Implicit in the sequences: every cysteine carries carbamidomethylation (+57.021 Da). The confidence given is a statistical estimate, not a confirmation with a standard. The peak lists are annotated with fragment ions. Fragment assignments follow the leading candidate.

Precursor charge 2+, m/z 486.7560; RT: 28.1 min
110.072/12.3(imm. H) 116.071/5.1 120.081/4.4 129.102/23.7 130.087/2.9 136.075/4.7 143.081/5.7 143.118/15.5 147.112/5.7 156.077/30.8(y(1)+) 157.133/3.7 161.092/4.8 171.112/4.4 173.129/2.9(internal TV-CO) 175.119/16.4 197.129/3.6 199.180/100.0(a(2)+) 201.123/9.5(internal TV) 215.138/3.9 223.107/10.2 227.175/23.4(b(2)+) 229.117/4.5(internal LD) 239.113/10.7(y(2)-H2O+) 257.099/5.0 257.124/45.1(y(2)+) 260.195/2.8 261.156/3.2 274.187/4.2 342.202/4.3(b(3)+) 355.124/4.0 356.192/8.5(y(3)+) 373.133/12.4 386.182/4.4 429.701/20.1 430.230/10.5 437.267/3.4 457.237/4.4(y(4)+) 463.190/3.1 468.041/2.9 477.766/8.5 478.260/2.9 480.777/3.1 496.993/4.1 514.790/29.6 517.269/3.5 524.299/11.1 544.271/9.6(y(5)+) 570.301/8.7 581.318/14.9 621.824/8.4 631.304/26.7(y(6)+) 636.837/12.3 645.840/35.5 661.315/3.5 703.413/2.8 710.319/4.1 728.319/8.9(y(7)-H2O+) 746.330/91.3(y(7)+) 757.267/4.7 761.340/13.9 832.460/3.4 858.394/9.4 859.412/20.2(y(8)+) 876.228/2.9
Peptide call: LLDSSTVTH
Confidence: firm
Not ruled out: none close
Monoisotopic mass: 971.4924 Da | Precursor error: +5.2 ppm | Intensity explained: 52% | Protein match: Proteasome subunit alpha type-6 (PSMA6, P60900) | Location: 60-68 | Taxon: Homo sapiens | Measured neutral mass: 971.497 Da

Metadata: The sample originates from Homo sapiens. Peptide fragmentation: HCD.